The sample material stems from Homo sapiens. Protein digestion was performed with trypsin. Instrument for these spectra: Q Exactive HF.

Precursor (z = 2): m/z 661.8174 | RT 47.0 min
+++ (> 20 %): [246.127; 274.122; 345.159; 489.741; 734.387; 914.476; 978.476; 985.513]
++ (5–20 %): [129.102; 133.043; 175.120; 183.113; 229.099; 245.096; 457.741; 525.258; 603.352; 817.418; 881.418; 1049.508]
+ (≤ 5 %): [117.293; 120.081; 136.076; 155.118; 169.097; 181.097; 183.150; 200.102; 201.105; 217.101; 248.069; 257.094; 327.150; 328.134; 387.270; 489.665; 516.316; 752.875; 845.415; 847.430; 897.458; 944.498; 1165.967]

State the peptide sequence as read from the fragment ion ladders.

Precursor (2+) at m/z 661.8174: neutral mass 1321.620 Da.

y series, C-terminal residue first, counted from water plus a proton (19.018):
y1 175.120: +156.102 = R
y3 387.270: +212.150 = tentatively L/I + V, order unknown
y4 516.316: +129.046 = E
y5 603.352: +87.036 = S
y6 734.387: +131.035 = M
y7 881.418: +147.031 = M(+15.99)
y8 978.476: +97.058 = P
y9 1049.508: +71.032 = A
The gap from the last y ion to the whole peptide (MH+) is 273.12, which corresponds to tentatively C(+57.02) + L/I, or S + W, order unknown

Reading from the N-terminal end, the b series starts at a proton (1.007):
b2 274.122: +273.115 = tentatively C(+57.02) + L/I, or S + W, order unknown
b3 345.159: +71.037 = A

That gives [273.115 Da]APM[Oxidation]MSE[212.150 Da]R; these steps do not settle the rest.

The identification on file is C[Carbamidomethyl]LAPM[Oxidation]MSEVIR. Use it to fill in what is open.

Gap 273.115 -> C[Carbamidomethyl]L (273.115)
Gap 212.150 -> VI (212.152)
Whole peptide: calculated 1321.619 Da, measured 1321.620.

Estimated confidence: confident
Interpreted peaks:
  246.127 a(2)
  914.476 y(8)-64
  345.159 b(3)
  274.122 b(2)
  489.741 y(8)^2
  978.476 y(8)
  985.513 y(9)-64
  734.387 y(6)
  457.741 y(8)-64^2
  1049.508 y(9)
  245.096 int PM[Oxidation]
  175.120 y(1)
  603.352 y(5)
  133.043 a(1)
  881.418 y(7)
  817.418 y(7)-64
  525.258 y(9)^2
  169.097 int AP
  516.316 y(4)
  387.270 y(3)
  327.150 b(3)-18
  217.101 int PM[Oxidation]-28